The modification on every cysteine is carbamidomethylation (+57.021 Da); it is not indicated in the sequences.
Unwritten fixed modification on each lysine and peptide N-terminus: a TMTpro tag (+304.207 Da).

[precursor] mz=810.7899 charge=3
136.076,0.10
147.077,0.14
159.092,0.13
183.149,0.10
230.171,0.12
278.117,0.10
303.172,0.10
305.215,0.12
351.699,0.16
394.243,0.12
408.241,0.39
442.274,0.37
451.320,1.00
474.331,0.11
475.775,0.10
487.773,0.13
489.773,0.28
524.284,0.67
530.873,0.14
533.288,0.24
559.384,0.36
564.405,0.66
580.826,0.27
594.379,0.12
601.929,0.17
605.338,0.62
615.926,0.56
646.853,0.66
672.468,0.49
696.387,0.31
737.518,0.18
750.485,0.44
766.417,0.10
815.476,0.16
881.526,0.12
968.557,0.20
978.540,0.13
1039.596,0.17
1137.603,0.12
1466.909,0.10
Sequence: HYPLYSLNVASMWLK, probability 99%
Modified residues: only the fixed ones
Elemental formula: C103[13C]14H178N22[15N]4O27S
Calculated monoisotopic mass: 2429.3427 Da
Bonds covered: 13 of 14
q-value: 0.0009
Species: Homo sapiens
Precursor neutral mass: 2429.348 Da
What each peak is:
y_1 451.32
y_2 564.41
y_3 750.49
y_4 881.53
y_5 968.56
y_6 1039.60
b_1 442.27
b_2 605.34
b_2++ 303.17
b_3++ 351.70
b_4 815.48
b_4++ 408.24
b_5 978.54
b_5++ 489.77
b_6++ 533.29
b_8++ 646.85
b_9++ 696.39
y_5-H2O++ 475.78
b_6-H2O++ 524.28
b_7-H2O++ 580.83
b_11-H2O++ 766.42
imm(Y) 136.08
imm(W) 159.09
cleaved tag 305.22

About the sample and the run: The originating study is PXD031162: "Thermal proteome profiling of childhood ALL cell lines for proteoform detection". Source species: Homo sapiens. The sample: material: cells; health: childhood B cell precursor acute lymphoblastic leukemia; extract: soluble protein after heat treatment; fraction: 56. Proteolytic enzyme: trypsin. Acquired on Q Exactive HF with HCD.